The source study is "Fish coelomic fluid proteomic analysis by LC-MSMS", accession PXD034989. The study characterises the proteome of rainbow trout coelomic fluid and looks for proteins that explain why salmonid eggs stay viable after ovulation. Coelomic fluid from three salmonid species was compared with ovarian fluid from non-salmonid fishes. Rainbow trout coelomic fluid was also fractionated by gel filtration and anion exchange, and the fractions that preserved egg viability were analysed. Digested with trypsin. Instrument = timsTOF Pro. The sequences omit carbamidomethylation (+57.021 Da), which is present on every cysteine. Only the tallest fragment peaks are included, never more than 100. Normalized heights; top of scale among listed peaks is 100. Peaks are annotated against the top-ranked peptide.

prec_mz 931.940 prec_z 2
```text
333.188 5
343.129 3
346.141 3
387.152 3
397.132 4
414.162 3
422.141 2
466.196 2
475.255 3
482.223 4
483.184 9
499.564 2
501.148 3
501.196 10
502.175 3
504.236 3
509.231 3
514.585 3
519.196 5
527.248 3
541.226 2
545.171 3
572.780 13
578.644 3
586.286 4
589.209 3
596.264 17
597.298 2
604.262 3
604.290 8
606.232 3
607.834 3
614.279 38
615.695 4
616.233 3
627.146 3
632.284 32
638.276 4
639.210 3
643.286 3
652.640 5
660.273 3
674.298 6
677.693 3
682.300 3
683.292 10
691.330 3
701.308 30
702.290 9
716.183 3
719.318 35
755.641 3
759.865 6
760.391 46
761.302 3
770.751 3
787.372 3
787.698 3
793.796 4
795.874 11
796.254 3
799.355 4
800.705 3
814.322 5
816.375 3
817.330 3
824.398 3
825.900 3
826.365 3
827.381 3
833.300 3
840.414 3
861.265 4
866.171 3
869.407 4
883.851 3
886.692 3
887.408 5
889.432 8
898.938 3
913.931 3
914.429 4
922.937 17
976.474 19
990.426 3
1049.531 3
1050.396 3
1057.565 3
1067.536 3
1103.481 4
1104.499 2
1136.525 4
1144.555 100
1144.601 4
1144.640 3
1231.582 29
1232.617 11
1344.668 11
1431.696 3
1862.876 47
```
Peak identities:
333.188	y3
414.162	b4-H2O
475.255	y5
482.223	int PASEP
501.196	b5-H2O
502.175	b5-NH3
519.196	b5
572.780	y12 2+
604.290	a6
614.279	b6-H2O
632.284	b6
701.308	b7-H2O
702.290	b7-NH3
719.318	b7
759.865	y16 2+
760.391	y8
799.355	b8-NH3
816.375	b8
824.398	y17 2+
869.407	b9-H2O
887.408	b9
889.432	y9
922.937	precursor-H2O 2+
976.474	y10
1103.481	b11
1144.555	y12
1231.582	y13
1344.668	y14
1431.696	y15
Top candidate: NTESSLSPASEPTSAATGR
Confidence in the match: high
Other possibilities: n/a
Molecular formula: C74H123N23O33 | Matched intensity: 60% | Backbone bonds with an ion: 12 of 18 | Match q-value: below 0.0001 | Measured neutral mass: 1861.865 Da | Order not fixed by the main ion series: N1-T2, P12-S14, T17-R19